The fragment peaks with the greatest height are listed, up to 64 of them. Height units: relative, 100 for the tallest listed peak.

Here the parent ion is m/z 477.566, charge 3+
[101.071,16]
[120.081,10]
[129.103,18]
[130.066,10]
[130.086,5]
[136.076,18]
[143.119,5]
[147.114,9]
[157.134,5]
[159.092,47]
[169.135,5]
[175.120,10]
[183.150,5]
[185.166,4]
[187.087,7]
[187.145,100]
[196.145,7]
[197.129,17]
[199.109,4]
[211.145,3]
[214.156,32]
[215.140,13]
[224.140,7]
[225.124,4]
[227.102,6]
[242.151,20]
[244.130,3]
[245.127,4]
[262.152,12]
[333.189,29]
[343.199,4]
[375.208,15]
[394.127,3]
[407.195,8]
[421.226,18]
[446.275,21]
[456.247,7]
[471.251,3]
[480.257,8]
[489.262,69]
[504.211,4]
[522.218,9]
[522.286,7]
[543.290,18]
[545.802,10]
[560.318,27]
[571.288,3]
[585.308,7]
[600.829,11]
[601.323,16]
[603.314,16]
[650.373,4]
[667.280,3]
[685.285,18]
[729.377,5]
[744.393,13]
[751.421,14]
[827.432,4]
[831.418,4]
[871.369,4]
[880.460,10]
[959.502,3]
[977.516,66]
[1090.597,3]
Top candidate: KDYDYWNLASR 0.99
Modifications: none
Formula: C65H91N17O20
Calculated monoisotopic mass: 1429.6626 Da
Intensity explained: 29%
Backbone bonds with an ion: 9 of 10
Neutral mass: 1429.676 Da
Explained peaks:
[101.071,16] "unassigned"
[120.081,10] "unassigned"
[129.103,18] "unassigned"
[130.066,10] "unassigned"
[130.086,5] "unassigned"
[136.076,18] "immonium Y"
[143.119,5] "unassigned"
[147.114,9] "unassigned"
[157.134,5] "unassigned"
[159.092,47] "immonium W"
[169.135,5] "unassigned"
[175.120,10] "y1"
[183.150,5] "unassigned"
[185.166,4] "unassigned"
[187.087,7] "unassigned"
[187.145,100] "unassigned"
[196.145,7] "unassigned"
[197.129,17] "unassigned"
[199.109,4] "unassigned"
[211.145,3] "unassigned"
[214.156,32] "unassigned"
[215.140,13] "unassigned"
[224.140,7] "unassigned"
[225.124,4] "unassigned"
[227.102,6] "b2-NH3"
[242.151,20] "unassigned"
[244.130,3] "b2"
[245.127,4] "y2-NH3"
[262.152,12] "y2"
[333.189,29] "y3"
[343.199,4] "unassigned"
[375.208,15] "unassigned"
[394.127,3] "int(DYD)"
[407.195,8] "b3"
[421.226,18] "unassigned"
[446.275,21] "y4"
[456.247,7] "unassigned"
[471.251,3] "unassigned"
[480.257,8] "unassigned"
[489.262,69] "unassigned"
[504.211,4] "b4-H2O"
[522.218,9] "b4"
[522.286,7] "unassigned"
[543.290,18] "y5-NH3"
[545.802,10] "unassigned"
[560.318,27] "y5"
[571.288,3] "unassigned"
[585.308,7] "unassigned"
[600.829,11] "unassigned"
[601.323,16] "unassigned"
[603.314,16] "unassigned"
[650.373,4] "unassigned"
[667.280,3] "b5-H2O"
[685.285,18] "b5"
[729.377,5] "y6-NH3"
[744.393,13] "unassigned"
[751.421,14] "unassigned"
[827.432,4] "unassigned"
[831.418,4] "unassigned"
[871.369,4] "b6"
[880.460,10] "unassigned"
[959.502,3] "unassigned"
[977.516,66] "unassigned"
[1090.597,3] "unassigned"
Probable second peptide in the scan: TLQLPETKFPMK (3+), giving 147.114 y1, 215.140 b2, 343.199 b3, 375.208 y3, 650.373 y5, 751.421 y6, 880.460 y7, 977.516 y8, 1090.597 y9

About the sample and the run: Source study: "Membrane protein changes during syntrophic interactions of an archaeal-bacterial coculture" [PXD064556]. The study covers Nitratidesulfovibrio vulgaris str. Hildenborough and Methanococcus maripaludis S2. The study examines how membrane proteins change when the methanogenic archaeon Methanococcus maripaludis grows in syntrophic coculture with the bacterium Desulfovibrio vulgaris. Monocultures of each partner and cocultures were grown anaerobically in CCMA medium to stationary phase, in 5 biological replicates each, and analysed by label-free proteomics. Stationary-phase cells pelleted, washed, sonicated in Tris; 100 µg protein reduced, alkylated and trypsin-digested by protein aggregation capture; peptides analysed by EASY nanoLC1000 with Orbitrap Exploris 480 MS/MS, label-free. Conditions of this sample: material: whole cells; medium: CCMA medium, anaerobic, 37 °C; time: stationary phase. Proteins were cut into peptides with trypsin. The fragmentation method was HCD, and the measurements were made on Orbitrap Exploris 480.